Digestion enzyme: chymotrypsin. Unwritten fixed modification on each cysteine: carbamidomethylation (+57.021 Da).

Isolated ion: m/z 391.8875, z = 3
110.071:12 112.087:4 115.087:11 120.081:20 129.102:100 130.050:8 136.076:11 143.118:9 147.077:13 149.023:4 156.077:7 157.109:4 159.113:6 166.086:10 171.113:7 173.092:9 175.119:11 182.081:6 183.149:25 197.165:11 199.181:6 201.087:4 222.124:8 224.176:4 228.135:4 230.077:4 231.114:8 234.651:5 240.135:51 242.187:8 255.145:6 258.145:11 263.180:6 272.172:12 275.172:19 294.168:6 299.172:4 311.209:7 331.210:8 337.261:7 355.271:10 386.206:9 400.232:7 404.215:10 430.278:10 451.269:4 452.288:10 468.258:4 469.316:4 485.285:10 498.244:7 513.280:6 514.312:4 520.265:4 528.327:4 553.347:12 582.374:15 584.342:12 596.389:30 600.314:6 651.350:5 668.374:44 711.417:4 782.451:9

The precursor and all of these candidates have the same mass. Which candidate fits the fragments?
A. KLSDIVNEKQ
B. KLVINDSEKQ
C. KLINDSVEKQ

Choose C, KLINDSVEKQ. Ion matches (b and y): 4 for A, 4 for B and 7 for C.

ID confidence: near certain, 99%
Labelled peaks:
275.17	y2
147.08	y1
584.34	b5
258.15	y2-NH3
404.22	y3
452.29	b4-NH3
355.27	b3
386.21	y3-H2O
130.05	y1-NH3
242.19	b2
337.26	b3-H2O
469.32	b4
224.18	b2-H2O